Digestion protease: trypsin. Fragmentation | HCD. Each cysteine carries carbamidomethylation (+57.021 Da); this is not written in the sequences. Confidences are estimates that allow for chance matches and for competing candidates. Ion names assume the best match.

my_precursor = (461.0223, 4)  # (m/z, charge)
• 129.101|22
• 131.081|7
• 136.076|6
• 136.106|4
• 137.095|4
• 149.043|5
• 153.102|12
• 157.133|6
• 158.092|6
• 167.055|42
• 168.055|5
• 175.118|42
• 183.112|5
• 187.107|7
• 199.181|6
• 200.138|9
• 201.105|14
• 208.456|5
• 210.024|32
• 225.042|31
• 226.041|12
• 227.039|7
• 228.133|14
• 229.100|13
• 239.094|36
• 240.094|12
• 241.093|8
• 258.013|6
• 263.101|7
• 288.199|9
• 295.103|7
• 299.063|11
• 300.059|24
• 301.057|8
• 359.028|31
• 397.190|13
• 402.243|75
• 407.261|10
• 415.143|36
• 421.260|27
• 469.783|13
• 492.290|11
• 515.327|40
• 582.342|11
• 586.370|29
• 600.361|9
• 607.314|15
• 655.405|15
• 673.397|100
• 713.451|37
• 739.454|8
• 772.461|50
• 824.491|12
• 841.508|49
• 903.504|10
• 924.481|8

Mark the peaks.
175.118 y1+ | 288.199 y2+ | 402.243 y3+ | 515.327 y4+ | 586.370 y5+ | 673.397 y6+ | 772.461 y7+ | 903.504 y8+ | 187.107 b2+ | 600.361 b6+ | 713.451 b7+ | 841.508 b8+ | 421.260 b8++ | 469.783 b9++ | 158.092 y1-NH3+ | 824.491 b8-NH3+ | 200.138 int. LN-CO | 201.105 int. PM-CO | 228.133 int. LN | 229.100 int. PM

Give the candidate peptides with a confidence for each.
VSLKTALQPMVSALNIR (near certain, 99%)

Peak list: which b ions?
b2, b6, b7, b8 and b9.

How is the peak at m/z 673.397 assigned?
The signal at m/z 673.397 is annotated y6+: the last 6 residues (SALNIR), charge 1+.